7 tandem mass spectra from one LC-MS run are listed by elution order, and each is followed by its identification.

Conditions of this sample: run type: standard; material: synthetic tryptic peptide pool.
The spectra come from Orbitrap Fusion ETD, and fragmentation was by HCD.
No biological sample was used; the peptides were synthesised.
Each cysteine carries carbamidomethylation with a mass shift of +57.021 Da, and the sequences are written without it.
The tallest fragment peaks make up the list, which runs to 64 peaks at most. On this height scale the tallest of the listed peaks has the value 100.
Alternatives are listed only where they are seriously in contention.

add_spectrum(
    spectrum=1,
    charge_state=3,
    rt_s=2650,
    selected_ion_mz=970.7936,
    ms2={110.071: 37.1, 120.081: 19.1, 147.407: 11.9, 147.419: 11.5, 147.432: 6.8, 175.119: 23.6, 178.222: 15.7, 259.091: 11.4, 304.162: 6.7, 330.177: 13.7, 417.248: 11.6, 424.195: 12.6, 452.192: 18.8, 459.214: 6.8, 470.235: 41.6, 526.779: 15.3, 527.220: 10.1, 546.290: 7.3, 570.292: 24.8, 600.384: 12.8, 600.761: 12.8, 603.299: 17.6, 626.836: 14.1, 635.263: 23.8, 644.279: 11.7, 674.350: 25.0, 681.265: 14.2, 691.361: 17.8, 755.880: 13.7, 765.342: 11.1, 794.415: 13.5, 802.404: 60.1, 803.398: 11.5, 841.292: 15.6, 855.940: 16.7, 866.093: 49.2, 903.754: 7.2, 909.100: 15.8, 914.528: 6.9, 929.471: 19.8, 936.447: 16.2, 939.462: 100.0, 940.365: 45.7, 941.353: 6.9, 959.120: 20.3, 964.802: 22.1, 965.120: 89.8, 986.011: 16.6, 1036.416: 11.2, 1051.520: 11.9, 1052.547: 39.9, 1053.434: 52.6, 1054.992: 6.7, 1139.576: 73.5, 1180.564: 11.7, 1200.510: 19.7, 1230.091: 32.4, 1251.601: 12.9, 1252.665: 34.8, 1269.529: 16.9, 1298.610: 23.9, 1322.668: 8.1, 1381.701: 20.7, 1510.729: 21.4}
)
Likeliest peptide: NAEHNDCVIFSLEELSLHQQEIER
Match probability: 99%
Monoisotopic mass: 2909.3614 Da
Precursor neutral mass: 2909.359 Da
Residues whose order the peaks leave open: N1-A2, N5-D6
Assignments:
110.071 immonium H
120.081 immonium F
175.119 y(1)+
259.091 int EE
304.162 y(2)+
417.248 y(3)+
424.195 a(4)+
452.192 b(4)+
459.214 int SLEE
470.235 y(7)++
526.779 y(8)++
527.220 b(9)++
546.290 y(4)+
570.292 y(9)++
600.761 b(10)++
626.836 y(10)++
635.263 b(11)-H2O++
644.279 b(11)++
674.350 y(5)+
681.265 b(6)+
691.361 y(11)++
755.880 y(12)++
765.342 b(13)++
802.404 y(6)+
803.398 y(6)+ isotope
841.292 b(7)+
855.940 y(14)++
866.093 y(21)+++
909.100 y(22)+++
929.471 y(15)++
939.462 y(7)+
940.365 b(8)+
964.802 precursor-H2O+++
965.120 precursor-NH3+++
986.011 y(16)++
1036.416 b(9)-NH3+
1052.547 y(8)+
1053.434 b(9)+
1054.992 b(18)++
1139.576 y(9)+
1200.510 b(10)+
1230.091 y(20)++
1252.665 y(10)+
1269.529 b(11)-H2O+
1298.610 y(21)++
1381.701 y(11)+
1510.729 y(12)+

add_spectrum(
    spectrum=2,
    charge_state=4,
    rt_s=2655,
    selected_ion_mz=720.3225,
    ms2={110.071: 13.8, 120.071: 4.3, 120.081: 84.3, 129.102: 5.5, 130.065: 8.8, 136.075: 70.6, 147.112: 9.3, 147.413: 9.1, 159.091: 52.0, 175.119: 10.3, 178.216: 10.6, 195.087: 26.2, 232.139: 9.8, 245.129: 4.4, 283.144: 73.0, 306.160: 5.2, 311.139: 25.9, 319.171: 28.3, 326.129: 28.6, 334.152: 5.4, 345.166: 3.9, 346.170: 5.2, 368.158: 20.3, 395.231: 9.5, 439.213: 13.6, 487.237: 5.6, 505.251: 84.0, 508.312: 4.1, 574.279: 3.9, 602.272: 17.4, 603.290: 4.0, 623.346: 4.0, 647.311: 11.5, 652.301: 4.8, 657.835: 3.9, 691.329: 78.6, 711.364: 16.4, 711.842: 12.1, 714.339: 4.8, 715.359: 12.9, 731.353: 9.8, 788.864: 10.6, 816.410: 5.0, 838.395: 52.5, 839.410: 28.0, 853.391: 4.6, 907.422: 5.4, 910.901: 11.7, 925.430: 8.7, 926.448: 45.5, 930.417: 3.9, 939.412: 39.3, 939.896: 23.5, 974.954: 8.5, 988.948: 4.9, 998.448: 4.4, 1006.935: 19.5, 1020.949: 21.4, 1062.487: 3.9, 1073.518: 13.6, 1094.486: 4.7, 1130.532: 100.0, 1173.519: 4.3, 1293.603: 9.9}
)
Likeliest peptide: GHMLYLTGDRGIM[Oxidation]DEDGYFWWSGR
Match probability: 99%
Monoisotopic mass: 2877.2639 Da
Precursor neutral mass: 2877.261 Da
Residues whose order the peaks leave open: G1-H2, G8-I12
Assignments:
110.071 immonium H
120.081 immonium F
136.075 immonium Y
159.091 immonium W
175.119 y(1)+
195.087 b(2)+
232.139 y(2)+
245.129 int ML
283.144 int YF-CO
306.160 int FW-CO
311.139 int YF
319.171 y(3)+
326.129 b(3)+
334.152 int FW
346.170 y(5)++
368.158 int GYF
439.213 b(4)+
487.237 y(4)-H2O+
505.251 y(4)+
574.279 a(5)+
602.272 b(5)+
657.835 b(12)++
691.329 y(5)+
715.359 b(6)+
731.353 b(13)++
788.864 b(14)++
816.410 b(7)+
838.395 y(6)+
839.410 y(6)+ isotope
853.391 b(15)++
910.901 b(16)++
930.417 b(17)-H2O++
939.412 b(17)++
1020.949 b(18)++
1094.486 b(19)++
1173.519 y(9)+

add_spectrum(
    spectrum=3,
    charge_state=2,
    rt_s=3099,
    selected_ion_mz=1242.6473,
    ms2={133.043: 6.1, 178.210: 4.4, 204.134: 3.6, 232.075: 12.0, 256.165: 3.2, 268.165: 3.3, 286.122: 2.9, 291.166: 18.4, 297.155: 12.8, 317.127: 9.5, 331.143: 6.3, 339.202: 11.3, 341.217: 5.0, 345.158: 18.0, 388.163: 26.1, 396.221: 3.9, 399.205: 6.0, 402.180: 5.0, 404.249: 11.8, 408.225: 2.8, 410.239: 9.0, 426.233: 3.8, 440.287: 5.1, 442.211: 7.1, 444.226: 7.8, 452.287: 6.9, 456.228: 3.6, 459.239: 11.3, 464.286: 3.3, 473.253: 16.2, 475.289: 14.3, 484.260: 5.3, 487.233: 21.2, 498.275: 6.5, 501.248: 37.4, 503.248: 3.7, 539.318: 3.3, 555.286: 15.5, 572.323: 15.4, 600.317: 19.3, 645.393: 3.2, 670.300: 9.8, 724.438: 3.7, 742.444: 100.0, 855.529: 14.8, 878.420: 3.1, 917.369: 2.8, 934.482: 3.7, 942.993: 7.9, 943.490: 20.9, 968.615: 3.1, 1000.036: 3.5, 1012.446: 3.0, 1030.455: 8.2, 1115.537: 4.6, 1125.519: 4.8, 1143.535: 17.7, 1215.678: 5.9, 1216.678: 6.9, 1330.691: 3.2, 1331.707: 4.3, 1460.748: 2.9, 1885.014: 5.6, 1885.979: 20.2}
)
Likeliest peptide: VGVCALPGGTLEDSCLLPGLAISGK
Match probability: 99%
Monoisotopic mass: 2483.2764 Da
Precursor neutral mass: 2483.280 Da
Residues whose order the peaks leave open: V1-V3, C4-A5, P7-E12, S14-C15, G19-L20, G24-K25
Assignments:
133.043 immonium C(cam)
204.134 y(2)+
256.165 b(3)+
268.165 int LPG
291.166 y(3)+
317.127 int GVC
331.143 int VCA
339.202 int ALPG
345.158 int CAL
388.163 int GVCA
404.249 y(4)+
426.233 int PGGTL
442.211 int CALP
444.226 int VCAL
452.287 int PGLAI
459.239 a(5)+
475.289 y(5)+
484.260 int CLLP
487.233 b(5)+
539.318 int PGLAIS
572.323 a(6)+
600.317 b(6)+
645.393 y(7)+
724.438 y(8)-H2O+
742.444 y(8)+
855.529 y(9)+
934.482 y(19)-NH3++
942.993 y(19)++
968.615 y(10)+
1215.678 y(12)+
1216.678 y(12)+ isotope
1330.691 y(13)+
1331.707 y(13)+ isotope

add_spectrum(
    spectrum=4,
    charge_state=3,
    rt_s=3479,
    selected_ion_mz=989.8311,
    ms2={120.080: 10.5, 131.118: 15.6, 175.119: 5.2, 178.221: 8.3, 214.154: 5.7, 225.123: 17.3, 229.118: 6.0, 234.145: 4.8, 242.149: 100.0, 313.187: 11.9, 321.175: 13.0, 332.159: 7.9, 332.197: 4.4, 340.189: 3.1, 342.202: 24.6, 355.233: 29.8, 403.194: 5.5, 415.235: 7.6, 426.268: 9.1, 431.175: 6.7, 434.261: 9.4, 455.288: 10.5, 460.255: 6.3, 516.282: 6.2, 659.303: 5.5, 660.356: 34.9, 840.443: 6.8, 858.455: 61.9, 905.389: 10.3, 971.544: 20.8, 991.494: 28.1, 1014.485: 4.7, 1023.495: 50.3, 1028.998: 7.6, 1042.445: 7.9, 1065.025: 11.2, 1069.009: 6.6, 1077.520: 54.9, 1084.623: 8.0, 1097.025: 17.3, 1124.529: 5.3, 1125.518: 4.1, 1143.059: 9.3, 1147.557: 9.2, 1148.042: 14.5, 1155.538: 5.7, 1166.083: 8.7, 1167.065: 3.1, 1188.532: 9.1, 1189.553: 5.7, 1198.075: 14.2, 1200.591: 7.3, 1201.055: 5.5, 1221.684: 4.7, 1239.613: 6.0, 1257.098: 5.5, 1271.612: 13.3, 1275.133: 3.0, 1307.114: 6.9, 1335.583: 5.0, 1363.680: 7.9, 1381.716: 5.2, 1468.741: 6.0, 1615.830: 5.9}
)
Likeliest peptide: IQLAFTTFPWM[Oxidation]FSCHLLPTPELSSK
Match probability: 99%
Monoisotopic mass: 2966.4711 Da
Precursor neutral mass: 2966.471 Da
Residues whose order the peaks leave open: I1-Q2, P9-M11, P18-T19, P20-E21, S24-K25
Assignments:
120.080 immonium F
214.154 a(2)+
225.123 b(2)-NH3+
234.145 y(2)+
242.149 b(2)+
313.187 int QLA
321.175 y(3)+
332.197 int LAF
340.189 int PEL
355.233 b(3)+
426.268 b(4)+
431.175 int PWM[Oxidation]
434.261 y(4)+
460.255 int QLAF
660.356 y(6)+
840.443 y(8)-H2O+
858.455 y(8)+
971.544 y(9)+
991.494 y(17)-CH4SO++
1014.485 y(17)-H2O++
1023.495 y(17)++
1065.025 y(18)-CH4SO++
1084.623 y(10)+
1097.025 y(18)++
1147.557 y(19)++
1148.042 y(19)++ isotope
1166.083 y(20)-CH4SO++
1189.553 y(20)-NH3++
1198.075 y(20)++
1221.684 y(11)+
1239.613 y(21)-CH4SO++
1271.612 y(21)++
1275.133 y(22)-CH4SO++
1307.114 y(22)++
1363.680 y(23)++
1381.716 y(12)+
1468.741 y(13)+
1615.830 y(14)+

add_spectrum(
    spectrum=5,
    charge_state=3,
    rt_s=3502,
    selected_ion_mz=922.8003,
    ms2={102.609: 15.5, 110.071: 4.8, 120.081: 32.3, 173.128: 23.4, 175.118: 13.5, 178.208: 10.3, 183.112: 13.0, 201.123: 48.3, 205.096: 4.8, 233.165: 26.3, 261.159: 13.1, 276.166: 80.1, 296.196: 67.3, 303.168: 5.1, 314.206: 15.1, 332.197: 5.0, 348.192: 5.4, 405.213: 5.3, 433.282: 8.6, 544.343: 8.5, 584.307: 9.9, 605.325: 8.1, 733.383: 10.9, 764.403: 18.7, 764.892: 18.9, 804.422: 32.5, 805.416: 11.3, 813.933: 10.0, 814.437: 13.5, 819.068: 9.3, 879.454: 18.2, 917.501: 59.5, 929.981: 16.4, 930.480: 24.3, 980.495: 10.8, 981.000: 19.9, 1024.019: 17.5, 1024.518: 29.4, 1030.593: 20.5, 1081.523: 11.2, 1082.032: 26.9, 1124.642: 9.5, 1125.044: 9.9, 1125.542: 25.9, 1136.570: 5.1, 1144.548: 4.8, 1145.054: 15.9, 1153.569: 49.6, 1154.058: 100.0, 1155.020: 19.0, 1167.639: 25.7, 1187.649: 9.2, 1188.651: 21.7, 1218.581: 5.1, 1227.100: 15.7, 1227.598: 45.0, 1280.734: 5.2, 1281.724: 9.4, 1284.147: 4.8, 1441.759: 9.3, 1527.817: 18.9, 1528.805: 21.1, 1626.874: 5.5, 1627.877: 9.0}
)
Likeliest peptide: ISLFGSDSTTMVSCLHILAQTLDTR
Match probability: 99%
Monoisotopic mass: 2765.3728 Da
Precursor neutral mass: 2765.379 Da
Residues whose order the peaks leave open: I1-S2, S13-C14, T21-D23
Assignments:
110.071 immonium H
120.081 immonium F
173.128 a(2)+
175.118 y(1)+
183.112 b(2)-H2O+
201.123 b(2)+
205.096 int FG
233.165 int LF-CO
261.159 int LF
276.166 y(2)+
296.196 b(3)-H2O+
303.168 y(5)++
314.206 b(3)+
348.192 int SLF
405.213 int SLFG
605.325 b(6)+
733.383 y(6)+
764.403 y(13)++
764.892 y(13)++ isotope
804.422 y(7)+
805.416 y(14)-NH3++
813.933 y(14)++
814.437 y(14)++ isotope
879.454 y(15)++
917.501 y(8)+
929.981 y(16)++
930.480 y(16)++ isotope
980.495 y(17)++
981.000 y(17)++ isotope
1024.019 y(18)++
1024.518 y(18)++ isotope
1030.593 y(9)+
1081.523 b(20)++
1082.032 b(20)++ isotope
1125.044 y(20)++
1125.542 y(20)++ isotope
1144.548 y(21)-H2O++
1145.054 y(21)-NH3++
1153.569 y(21)++
1154.058 y(21)++ isotope
1167.639 y(10)+
1218.581 y(22)-NH3++
1227.100 y(22)++
1227.598 y(22)++ isotope
1280.734 y(11)+
1527.817 y(13)+
1528.805 y(13)+ isotope
1626.874 y(14)+
1627.877 y(14)+ isotope

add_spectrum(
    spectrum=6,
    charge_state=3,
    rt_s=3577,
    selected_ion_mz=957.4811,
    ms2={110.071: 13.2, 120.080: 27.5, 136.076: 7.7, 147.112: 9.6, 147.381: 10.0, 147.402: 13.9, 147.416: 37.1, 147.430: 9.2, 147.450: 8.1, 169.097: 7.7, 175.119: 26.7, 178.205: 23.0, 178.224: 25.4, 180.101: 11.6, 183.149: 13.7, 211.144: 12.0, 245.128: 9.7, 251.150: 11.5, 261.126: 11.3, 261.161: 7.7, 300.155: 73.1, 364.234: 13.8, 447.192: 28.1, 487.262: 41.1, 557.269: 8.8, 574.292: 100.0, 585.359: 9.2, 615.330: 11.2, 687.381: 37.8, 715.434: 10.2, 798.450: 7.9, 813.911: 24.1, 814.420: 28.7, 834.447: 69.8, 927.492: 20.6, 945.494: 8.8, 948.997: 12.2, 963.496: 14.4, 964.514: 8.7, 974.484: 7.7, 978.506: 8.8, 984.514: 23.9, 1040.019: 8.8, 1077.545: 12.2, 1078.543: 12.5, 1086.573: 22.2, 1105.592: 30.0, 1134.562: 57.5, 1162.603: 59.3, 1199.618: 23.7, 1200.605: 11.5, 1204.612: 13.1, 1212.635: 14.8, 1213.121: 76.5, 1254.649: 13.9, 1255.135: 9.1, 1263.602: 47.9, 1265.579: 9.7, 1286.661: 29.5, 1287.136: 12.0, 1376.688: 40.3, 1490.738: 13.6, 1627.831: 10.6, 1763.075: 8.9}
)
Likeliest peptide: ADIM[Oxidation]TNLQDIIHLLEGNEFISPQSR
Match probability: 99%
Monoisotopic mass: 2869.4280 Da
Precursor neutral mass: 2869.421 Da
Residues whose order the peaks leave open: A1-I3, T5-Q8, D9-I11, H12-L13, P22-S24
Assignments:
110.071 immonium H
120.080 immonium F
175.119 y(1)+
245.128 y(2)-NH3+
251.150 int IH
261.126 int IM[Oxidation]
261.161 int FI
300.155 b(3)+
364.234 int IIH
447.192 b(4)+
487.262 y(4)+
557.269 y(5)-NH3+
574.292 y(5)+
687.381 y(6)+
813.911 y(14)++
814.420 y(14)++ isotope
834.447 y(7)+
945.494 y(8)-H2O+
963.496 y(8)+
964.514 y(8)+ isotope
984.514 y(17)++
1040.019 y(18)-NH3++
1077.545 y(9)+
1078.543 y(9)+ isotope
1134.562 y(10)+
1212.635 y(21)++
1263.602 y(11)+
1376.688 y(12)+

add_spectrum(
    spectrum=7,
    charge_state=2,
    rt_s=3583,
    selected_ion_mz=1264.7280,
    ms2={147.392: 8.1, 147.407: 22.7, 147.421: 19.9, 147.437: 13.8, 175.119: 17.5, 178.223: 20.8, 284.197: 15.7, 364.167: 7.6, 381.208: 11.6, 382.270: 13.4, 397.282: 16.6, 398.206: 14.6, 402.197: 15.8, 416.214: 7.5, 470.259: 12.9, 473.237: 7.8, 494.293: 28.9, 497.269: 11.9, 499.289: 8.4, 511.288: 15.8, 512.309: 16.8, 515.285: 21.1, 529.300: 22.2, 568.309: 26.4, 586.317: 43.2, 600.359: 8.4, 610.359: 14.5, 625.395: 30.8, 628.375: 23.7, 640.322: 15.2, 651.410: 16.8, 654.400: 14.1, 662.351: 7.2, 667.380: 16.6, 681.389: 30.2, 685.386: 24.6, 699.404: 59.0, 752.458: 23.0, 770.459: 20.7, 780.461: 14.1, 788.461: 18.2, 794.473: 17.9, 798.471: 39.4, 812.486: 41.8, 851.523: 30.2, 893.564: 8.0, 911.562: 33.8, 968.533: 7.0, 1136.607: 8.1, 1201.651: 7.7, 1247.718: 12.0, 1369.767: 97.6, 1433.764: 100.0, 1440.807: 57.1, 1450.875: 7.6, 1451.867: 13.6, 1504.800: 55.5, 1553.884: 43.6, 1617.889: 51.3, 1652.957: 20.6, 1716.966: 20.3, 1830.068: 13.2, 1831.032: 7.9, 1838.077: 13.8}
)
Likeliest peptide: LLSGSAVALVIAPTVLLTM[Oxidation]LSSAER
Match probability: 90%
Monoisotopic mass: 2527.4295 Da
Precursor neutral mass: 2527.441 Da
Residues whose order the peaks leave open: L1-A6, P13-V15, L16-M19, L20-E24
Assignments:
175.119 y(1)+
284.197 int VAL
397.282 int ALVI
511.288 b(6)-H2O+
529.300 b(6)+
610.359 b(7)-H2O+
625.395 int PTVLLT
628.375 b(7)+
662.351 y(6)+
681.389 b(8)-H2O+
699.404 b(8)+
794.473 b(9)-H2O+
812.486 b(9)+
893.564 b(10)-H2O+
911.562 b(10)+
1136.607 y(10)+
1369.767 y(13)-CH4SO+
1433.764 y(13)+
1440.807 y(14)-CH4SO+
1504.800 y(14)+
1553.884 y(15)-CH4SO+
1617.889 y(15)+
1652.957 y(16)-CH4SO+
1716.966 y(16)+
1830.068 y(17)+